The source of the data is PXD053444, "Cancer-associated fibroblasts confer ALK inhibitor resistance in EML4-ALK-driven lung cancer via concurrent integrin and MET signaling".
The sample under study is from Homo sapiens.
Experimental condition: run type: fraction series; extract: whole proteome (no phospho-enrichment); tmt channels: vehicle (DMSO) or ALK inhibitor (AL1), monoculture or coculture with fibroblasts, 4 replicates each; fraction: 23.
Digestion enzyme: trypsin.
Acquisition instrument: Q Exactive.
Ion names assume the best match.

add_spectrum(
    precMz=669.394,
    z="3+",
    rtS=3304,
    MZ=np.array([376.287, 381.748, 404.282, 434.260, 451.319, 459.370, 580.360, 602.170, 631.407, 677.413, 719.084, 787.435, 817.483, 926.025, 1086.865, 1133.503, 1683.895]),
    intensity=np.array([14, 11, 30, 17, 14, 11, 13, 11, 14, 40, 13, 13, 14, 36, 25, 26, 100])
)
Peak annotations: 376.287 a1, 404.282 b1, 451.319 y1, 580.360 y2, 631.407 b3, 677.413 y3, 817.483 b4
Match: (tmtpro)-VLNWVREQPEK(tmtpro)
Estimated probability: 0.99
Chemical formula: C79[13C]14H150N20[15N]4O24
Monoisotopic mass: 2005.1606 Da
Matched intensity: 35%
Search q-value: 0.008
Source protein: Eukaryotic translation initiation factor 3 subunit A (EIF3A, Q14152)
Precursor neutral mass: 2005.160 Da